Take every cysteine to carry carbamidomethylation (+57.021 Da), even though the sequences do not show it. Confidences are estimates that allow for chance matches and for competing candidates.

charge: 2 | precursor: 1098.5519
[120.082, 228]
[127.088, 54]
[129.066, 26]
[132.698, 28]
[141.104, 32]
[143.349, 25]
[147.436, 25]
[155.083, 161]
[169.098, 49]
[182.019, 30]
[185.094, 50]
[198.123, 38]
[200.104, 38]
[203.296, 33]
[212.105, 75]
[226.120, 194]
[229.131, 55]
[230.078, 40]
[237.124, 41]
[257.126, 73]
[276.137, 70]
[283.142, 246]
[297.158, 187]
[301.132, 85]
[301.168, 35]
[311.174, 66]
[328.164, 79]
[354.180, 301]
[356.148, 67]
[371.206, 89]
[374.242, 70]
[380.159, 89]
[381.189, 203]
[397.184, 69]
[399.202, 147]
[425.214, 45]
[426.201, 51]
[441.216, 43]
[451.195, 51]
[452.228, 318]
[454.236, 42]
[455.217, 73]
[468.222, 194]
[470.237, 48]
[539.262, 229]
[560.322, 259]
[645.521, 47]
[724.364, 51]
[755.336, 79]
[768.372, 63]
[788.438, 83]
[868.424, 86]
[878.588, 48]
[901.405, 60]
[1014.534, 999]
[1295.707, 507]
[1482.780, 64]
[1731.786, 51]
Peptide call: AGAGAAASSAADPAIPEEVWNIK [99%]
Molecular formula: C96H150N26O33; Calculated mass: 2195.0859 Da; Precursor mass error: +1.5 ppm; Matched intensity: 57%; Protein's organism: Homo sapiens; Measured neutral mass: 2195.089 Da; Order not shown by the fragments: A1-G2, S8-D12, P13-I15, P16-E17, E18-V19, N21-K23
Assigned peaks:
ion	m/z
b2+	129.066
int PA-CO	141.104
int PA	169.098
b3+	200.104
a4+	229.131
b4+	257.126
int WN	301.132
b5+	328.164
int PEE	356.148
a6+	371.206
y3+	374.242
b6-H2O+	381.189
b6+	399.202
b7-H2O+	452.228
int PEEV	455.217
b7+	470.237
b8-H2O+	539.262
y4+	560.322
int PEEVWN	755.336
b11-H2O+	768.372
y6+	788.438
b12+	901.405
y8+	1014.534
y11+	1295.707

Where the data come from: Biological source: Homo sapiens. Ion dissociation was performed by HCD.